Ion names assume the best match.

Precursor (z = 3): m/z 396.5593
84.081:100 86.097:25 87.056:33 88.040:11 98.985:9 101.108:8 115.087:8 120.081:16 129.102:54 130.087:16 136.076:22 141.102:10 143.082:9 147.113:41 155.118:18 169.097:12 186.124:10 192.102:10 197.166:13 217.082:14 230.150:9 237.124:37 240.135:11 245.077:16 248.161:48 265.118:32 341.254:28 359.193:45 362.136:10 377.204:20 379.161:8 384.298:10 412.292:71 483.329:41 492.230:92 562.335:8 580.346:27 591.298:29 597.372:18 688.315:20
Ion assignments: 147.113 is y_1 +K, 248.161 is y_2 +T, 377.204 is y_3 +E, 492.230 is y_4 +D, 591.298 is y_5 +V, 341.254 is b_3 +KVI, 412.292 is b_4 +A, 483.329 is b_5 +A, 597.372 is b_6 +N, 129.102 is y_1-H2O, 130.087 is y_1-NH3, 230.150 is y_2-H2O, 359.193 is y_3-H2O, 688.315 is y_6-NH3, 580.346 is b_6-NH3, 101.108 is a_1, 384.298 is a_4, 115.087 is internal AA-CO, 143.082 is internal AA, 217.082 is internal DE-CO, 245.077 is internal DE, 84.081 is immonium K-NH3, 86.097 is immonium L/I, 87.056 is immonium N, 88.040 is immonium D
Call: KVIAANVDETK (very strong)
PTMs: none; Elemental formula: C51H90N14O18; Calculated monoisotopic mass: 1186.6558 Da; Precursor error: +0.3 ppm; Explained intensity: 78%; Bond coverage: 8 of 10; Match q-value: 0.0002; From protein: ABC uptake transporter, substrate-binding protein (NVIE_024150, A0A060HND3); Location: 265-275; Species: Nitrososphaera viennensis; Precursor neutral mass: 1186.656 Da

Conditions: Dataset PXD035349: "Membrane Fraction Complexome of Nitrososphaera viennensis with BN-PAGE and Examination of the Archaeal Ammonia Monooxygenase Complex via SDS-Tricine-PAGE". organism=Nitrososphaera viennensis EN76. Membrane fractions were isolated by ultracentrifugation, solubilised with DDM and separated by 3-12% BN-PAGE or 15% SDS-Tricine-PAGE. Gel bands were reduced, alkylated and digested with trypsin, chymotrypsin or GluC, then desalted on C18 StageTips. Analysis by nanoLC-MS/MS on a Q Exactive HF-X with HCD. Sample conditions: strain: EN76; material: membrane fraction; medium: freshwater medium with ammonium chloride and pyruvate; setting: continuous bioreactor culture; extract: n-dodecyl-beta-D-maltoside solubilised membrane proteins, gel bands. Proteins were cut into peptides with trypsin. Note that fragments of known charge are reported as if singly charged.